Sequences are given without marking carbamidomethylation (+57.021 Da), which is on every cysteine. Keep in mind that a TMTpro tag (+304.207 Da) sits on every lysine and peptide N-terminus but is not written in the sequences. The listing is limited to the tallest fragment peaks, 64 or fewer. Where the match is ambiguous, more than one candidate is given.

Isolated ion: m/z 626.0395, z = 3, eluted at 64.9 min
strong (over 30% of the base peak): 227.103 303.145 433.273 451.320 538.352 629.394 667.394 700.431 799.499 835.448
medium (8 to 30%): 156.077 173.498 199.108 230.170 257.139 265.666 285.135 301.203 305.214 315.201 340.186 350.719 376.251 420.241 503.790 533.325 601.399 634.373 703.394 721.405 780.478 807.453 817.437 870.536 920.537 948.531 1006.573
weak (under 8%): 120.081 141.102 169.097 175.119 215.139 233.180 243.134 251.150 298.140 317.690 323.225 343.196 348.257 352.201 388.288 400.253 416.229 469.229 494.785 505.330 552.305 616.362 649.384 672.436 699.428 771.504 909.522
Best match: AGPVAVAPELESK - 99%
PTMs: only the fixed ones; Formula: C72[13C]14H144N16[15N]4O25; Calculated mass: 1875.0963 Da; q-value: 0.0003; Taxon: Rattus norvegicus; Order taken from the database: P3-V4
Assigned peaks:
451.32 y1
538.35 y2
667.39 y3
780.48 y4
909.52 y5
1006.57 y6
503.79 y6^2
376.25 b1
433.27 b2
629.39 b4
700.43 b5
799.50 b6
870.54 b7
649.38 y3-H2O
494.79 y6-H2O^2
348.26 a1
601.40 a4
672.44 a5
771.50 a6
141.10 int AP-CO
169.10 int AP
199.11 int PE-CO
215.14 int EL-CO
227.10 int PE
243.13 int EL
298.14 int APE
340.19 int PEL
469.23 int PELE
305.21 cleaved tag

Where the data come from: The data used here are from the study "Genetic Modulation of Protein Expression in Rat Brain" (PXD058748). The sample analysed here came from Rattus norvegicus. Sample conditions: material: whole brain. Cleavage enzyme: trypsin. Fragmentation: HCD; instrument: Orbitrap Fusion.